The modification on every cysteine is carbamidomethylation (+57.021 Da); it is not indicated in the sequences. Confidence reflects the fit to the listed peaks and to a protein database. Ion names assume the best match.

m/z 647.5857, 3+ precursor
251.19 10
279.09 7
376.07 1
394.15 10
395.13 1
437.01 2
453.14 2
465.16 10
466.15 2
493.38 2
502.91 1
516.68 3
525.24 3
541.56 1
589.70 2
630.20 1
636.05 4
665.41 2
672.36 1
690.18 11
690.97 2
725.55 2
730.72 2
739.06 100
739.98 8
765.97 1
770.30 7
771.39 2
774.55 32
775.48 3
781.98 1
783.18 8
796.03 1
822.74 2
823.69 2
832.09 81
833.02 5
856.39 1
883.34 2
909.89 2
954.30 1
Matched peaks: {"y12^2+": 739.06, "y13^2+ +A": 774.55, "y13^3+": 516.68, "b2 +DY": 279.09, "b3 +D": 394.15, "b4 +A": 465.16, "y13-H3PO4^2+": 725.55, "y14-H3PO4^2+": 783.18, "a2": 251.19, "y11^2+ or y12-H3PO4^2+": 690.18, "y14^2+ or y6": 832.09, "b3 M+1": 395.13, "b4 M+1": 466.15}
Shortlist:
1. DYDAPYNGRGS[Phospho]PDYDR (55%)
2. DYDAPY[Phospho]NGRGSPDYDR (45%)
Observed mass: 1939.735 Da

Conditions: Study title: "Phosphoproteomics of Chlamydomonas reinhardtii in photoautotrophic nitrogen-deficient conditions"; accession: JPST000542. Sample details: organism: Chlamydomonas reinhardtii; material: cells; genotype: tar1-1 mutant; medium: photoautotrophic, nitrogen-deficient, air with 5% CO2. Peptides were produced with trypsin as the protease. Spectrometer: LTQ Orbitrap. Fragments were measured at unit resolution, so match them within 0.5 m/z.